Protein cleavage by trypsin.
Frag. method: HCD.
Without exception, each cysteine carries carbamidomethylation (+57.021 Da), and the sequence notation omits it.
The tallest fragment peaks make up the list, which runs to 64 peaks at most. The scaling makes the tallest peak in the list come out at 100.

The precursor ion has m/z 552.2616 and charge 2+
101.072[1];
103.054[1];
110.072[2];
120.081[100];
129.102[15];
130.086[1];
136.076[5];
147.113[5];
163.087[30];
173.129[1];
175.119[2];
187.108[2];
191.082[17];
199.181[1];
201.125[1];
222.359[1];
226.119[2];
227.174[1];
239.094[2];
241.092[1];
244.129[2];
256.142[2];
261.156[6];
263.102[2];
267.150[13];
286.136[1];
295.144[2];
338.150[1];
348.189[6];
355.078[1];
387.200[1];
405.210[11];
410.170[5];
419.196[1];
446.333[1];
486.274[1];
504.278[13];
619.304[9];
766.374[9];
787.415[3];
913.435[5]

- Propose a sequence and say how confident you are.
  [Carbamyl]-FFFDVGSNK 99%

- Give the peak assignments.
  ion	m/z
immonium F	120.081
y1-18	129.102
y1-17	130.086
y1	147.113
a1	163.087
b1	191.082
y2-17	244.129
y2	261.156
int(FD)	263.102
int(FF-28)	267.150
int(FF)	295.144
b2	338.150
y3	348.189
y4-18	387.200
y4	405.210
int(FFD)	410.170
int(FDVG)	419.196
y5	504.278
y6	619.304
y7	766.374
y8	913.435

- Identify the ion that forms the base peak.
  It is immonium F at m/z 120.081: the immonium ion of phenylalanine.

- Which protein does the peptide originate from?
  Transcriptional activator protein Pur-alpha (PURA, Q00577), residues 231 to 239.